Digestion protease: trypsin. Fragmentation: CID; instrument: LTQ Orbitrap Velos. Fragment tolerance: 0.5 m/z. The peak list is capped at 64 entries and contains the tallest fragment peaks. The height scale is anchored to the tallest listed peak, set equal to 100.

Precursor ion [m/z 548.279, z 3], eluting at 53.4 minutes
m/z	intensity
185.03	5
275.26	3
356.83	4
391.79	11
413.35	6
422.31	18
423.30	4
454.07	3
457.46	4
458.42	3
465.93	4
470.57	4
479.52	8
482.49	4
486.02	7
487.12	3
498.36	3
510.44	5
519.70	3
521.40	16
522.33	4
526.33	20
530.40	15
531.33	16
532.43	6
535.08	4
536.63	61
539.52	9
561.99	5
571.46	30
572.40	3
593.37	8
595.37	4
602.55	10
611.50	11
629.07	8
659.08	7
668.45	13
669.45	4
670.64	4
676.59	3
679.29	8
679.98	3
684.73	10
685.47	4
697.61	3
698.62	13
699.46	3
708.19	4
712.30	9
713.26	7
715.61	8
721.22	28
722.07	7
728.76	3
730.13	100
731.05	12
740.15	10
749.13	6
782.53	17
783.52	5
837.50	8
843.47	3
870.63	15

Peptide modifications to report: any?
The answer is no.

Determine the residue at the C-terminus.
That is lysine (K).

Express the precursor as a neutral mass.
From (m/z − 1.00728) × 3 we get 1641.815 Da.

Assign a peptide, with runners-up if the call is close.
- AITTANTGMNFVFQK - 0.99

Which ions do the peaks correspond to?
275.26 (y2), 391.79 (y6++), 422.31 (y3), 423.30 (y3 isotope), 457.46 (y7++), 479.52 (b10-H2O++), 521.40 (y4), 522.33 (y4 isotope), 536.63 (y9++), 593.37 (y10++), 602.55 (b12-H2O++), 611.50 (b12++), 629.07 (y11++), 668.45 (y5), 669.45 (y5 isotope), 730.13 (y13++), 740.15 (b14-H2O++), 782.53 (y6), 783.52 (y6 isotope), 843.47 (b9-H2O)